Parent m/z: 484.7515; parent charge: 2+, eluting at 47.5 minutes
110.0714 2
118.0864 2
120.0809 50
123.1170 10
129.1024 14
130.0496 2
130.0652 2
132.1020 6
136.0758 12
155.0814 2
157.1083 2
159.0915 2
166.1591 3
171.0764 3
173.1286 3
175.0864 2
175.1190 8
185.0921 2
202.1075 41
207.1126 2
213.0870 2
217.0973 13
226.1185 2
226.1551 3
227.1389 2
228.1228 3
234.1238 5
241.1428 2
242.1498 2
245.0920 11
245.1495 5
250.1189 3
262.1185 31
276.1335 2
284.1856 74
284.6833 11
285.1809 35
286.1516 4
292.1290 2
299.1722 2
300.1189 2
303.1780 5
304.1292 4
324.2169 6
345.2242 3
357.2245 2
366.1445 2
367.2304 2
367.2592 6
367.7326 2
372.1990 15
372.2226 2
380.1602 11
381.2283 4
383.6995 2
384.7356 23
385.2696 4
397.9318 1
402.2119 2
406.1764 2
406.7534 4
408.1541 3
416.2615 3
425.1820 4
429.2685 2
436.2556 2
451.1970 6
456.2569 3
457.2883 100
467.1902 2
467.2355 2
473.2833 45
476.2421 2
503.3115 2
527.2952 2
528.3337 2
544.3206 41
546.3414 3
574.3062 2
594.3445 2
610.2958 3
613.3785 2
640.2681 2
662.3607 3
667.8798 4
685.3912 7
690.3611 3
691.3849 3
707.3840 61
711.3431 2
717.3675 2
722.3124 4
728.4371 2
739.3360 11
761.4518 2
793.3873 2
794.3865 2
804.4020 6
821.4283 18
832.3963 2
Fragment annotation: 120.0809 -> imm(F), 136.0758 -> imm(Y), 157.1083 -> y1-H2O, 175.1190 -> y1, 234.1238 -> a2, 242.1498 -> int AGL, 245.0920 -> b2-NH3, 262.1185 -> b2, 286.1516 -> y2-NH3, 292.1290 -> int YAG, 299.1722 -> int GLQ, 303.1780 -> y2, 408.1541 -> b3-NH3, 416.2615 -> y3, 425.1820 -> b3, 456.2569 -> y4-NH3, 473.2833 -> y4, 476.2421 -> prec-NH3²⁺, 527.2952 -> y5-NH3, 544.3206 -> y5, 690.3611 -> y6-NH3, 707.3840 -> y6, 794.3865 -> b7, 804.4020 -> y7-NH3, 821.4283 -> y7
Rank 1: FNYAGLQR
Confidence: 99%
Theoretical neutral mass: 967.4876 Da; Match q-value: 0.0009; Protein: Beta-glucuronidase (GUSB, P08236); Residues: 209-216; Taxon: Homo sapiens; Precursor neutral mass: 967.488 Da; Residues the ladder does not order: none

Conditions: Sample: Homo sapiens. Experimental condition: extract: HLA-I bound peptides (immunoprecipitation). The peptides were analyzed without enzymatic digestion. Spectra were recorded on Orbitrap Fusion Lumos using HCD fragmentation.